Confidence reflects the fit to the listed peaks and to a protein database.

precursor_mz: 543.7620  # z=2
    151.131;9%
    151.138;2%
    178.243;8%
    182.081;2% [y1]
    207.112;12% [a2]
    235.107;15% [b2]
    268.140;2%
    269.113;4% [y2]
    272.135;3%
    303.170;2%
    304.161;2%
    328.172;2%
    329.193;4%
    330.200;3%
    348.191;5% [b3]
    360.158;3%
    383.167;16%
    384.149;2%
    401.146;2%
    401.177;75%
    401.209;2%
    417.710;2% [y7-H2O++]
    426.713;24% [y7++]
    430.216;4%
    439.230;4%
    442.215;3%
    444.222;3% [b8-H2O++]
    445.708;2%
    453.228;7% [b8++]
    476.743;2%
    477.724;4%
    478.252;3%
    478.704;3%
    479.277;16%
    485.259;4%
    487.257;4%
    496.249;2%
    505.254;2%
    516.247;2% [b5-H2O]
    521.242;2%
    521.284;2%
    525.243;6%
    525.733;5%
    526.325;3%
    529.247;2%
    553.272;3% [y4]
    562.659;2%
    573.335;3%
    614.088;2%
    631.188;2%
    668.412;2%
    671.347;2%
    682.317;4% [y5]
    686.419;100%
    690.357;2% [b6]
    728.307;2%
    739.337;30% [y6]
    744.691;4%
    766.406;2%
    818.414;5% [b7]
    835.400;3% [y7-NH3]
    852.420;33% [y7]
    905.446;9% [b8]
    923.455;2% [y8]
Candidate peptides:
* YALGERQSY: secure
Modifications: none; Matched intensity: 34%; Bonds covered: 8 of 8; Organism: Homo sapiens; Measured neutral mass: 1085.509 Da; Stretches of unproven order: none

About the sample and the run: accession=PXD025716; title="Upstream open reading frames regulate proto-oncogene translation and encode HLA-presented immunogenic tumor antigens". The material is from Homo sapiens. Recorded for this sample: material: CD34-enriched hematopoietic progenitor cells from mobilized blood; clinical group: benign (no hematological malignancy); extract: HLA class I peptides (W6/32 immunoaffinity); method: nano-LC-MS/MS, Orbitrap Fusion Lumos, CID, positive. Protease digestion: not performed. Fragment ions were generated by CID.